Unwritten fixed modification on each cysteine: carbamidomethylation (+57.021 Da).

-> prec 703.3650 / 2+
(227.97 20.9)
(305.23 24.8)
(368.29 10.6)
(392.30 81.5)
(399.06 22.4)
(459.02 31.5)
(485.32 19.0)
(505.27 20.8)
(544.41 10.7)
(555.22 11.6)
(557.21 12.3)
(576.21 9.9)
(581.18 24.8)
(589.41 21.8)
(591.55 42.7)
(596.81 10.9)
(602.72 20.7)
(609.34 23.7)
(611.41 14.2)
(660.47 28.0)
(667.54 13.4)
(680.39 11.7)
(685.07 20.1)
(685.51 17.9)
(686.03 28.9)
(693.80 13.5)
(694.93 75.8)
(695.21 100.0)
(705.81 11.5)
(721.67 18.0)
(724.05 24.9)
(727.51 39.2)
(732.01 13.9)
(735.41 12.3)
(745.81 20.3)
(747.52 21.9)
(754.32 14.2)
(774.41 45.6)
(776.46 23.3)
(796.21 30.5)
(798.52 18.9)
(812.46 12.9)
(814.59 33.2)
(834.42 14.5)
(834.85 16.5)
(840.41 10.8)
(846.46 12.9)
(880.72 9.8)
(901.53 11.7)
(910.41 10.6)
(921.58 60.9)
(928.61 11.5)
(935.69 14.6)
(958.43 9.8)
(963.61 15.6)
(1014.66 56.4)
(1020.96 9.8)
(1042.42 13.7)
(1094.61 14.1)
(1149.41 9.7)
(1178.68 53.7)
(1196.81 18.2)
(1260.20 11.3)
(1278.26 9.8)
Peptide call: NLSAVSIESLSASK
How sure: confident, 99%
Runners-up: none
Mods: none; Elemental formula: C59H104N16O23; Monoisotopic mass: 1404.7460 Da; Precursor error: -21.7 ppm; Intensity explained: 28%; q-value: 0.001; From protein: Iron-sulfur cluster carrier protein (dnl_45020, A0A975BBB8); Protein's organism: Desulfonema limicola; Precursor neutral mass: 1404.715 Da; Residues the ladder does not order: N1-L2, S3-V5, A12-K14
Annotation:
(227.97 20.9) = ?
(305.23 24.8) = y(3)
(368.29 10.6) = b(4)-H2O
(392.30 81.5) = y(4)
(399.06 22.4) = ?
(459.02 31.5) = ?
(485.32 19.0) = b(5)
(505.27 20.8) = y(5)
(544.41 10.7) = a(6)
(555.22 11.6) = ?
(557.21 12.3) = ?
(576.21 9.9) = ?
(581.18 24.8) = ?
(589.41 21.8) = ?
(591.55 42.7) = ?
(596.81 10.9) = ?
(602.72 20.7) = ?
(609.34 23.7) = ?
(611.41 14.2) = ?
(660.47 28.0) = ?
(667.54 13.4) = ?
(680.39 11.7) = ?
(685.07 20.1) = ?
(685.51 17.9) = b(7)
(686.03 28.9) = ?
(693.80 13.5) = ?
(694.93 75.8) = ?
(695.21 100.0) = ?
(705.81 11.5) = ?
(721.67 18.0) = ?
(724.05 24.9) = ?
(727.51 39.2) = ?
(732.01 13.9) = ?
(735.41 12.3) = ?
(745.81 20.3) = ?
(747.52 21.9) = ?
(754.32 14.2) = ?
(774.41 45.6) = ?
(776.46 23.3) = ?
(796.21 30.5) = ?
(798.52 18.9) = ?
(812.46 12.9) = ?
(814.59 33.2) = b(8)
(834.42 14.5) = y(8)
(834.85 16.5) = ?
(840.41 10.8) = ?
(846.46 12.9) = ?
(880.72 9.8) = ?
(901.53 11.7) = b(9)
(910.41 10.6) = ?
(921.58 60.9) = y(9)
(928.61 11.5) = ?
(935.69 14.6) = ?
(958.43 9.8) = ?
(963.61 15.6) = ?
(1014.66 56.4) = b(10)
(1020.96 9.8) = ?
(1042.42 13.7) = ?
(1094.61 14.1) = ?
(1149.41 9.7) = ?
(1178.68 53.7) = y(12)
(1196.81 18.2) = ?
(1260.20 11.3) = ?
(1278.26 9.8) = ?

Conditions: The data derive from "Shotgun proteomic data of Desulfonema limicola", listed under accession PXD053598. Species sampled: Desulfonema limicola str. Jadebusen. Cell pellets lysed in urea/thiourea buffer, reduced, alkylated, trypsin in-solution digest; 1 µg peptides on nanoRSLC trap plus 25 cm C18 column, 240-min gradient, captive spray ESI positive, amaZon speed ETD ion trap, top-20 MS/MS. Sample conditions: strain: Jadebusen; material: cells; extract: whole-cell urea/thiourea lysate, tryptic in-solution digest (shotgun). Proteolysis was carried out with trypsin. The mass spectrometer was Bruker Daltonics amaZon series. Fragments were measured at unit resolution, so match them within 0.5 m/z.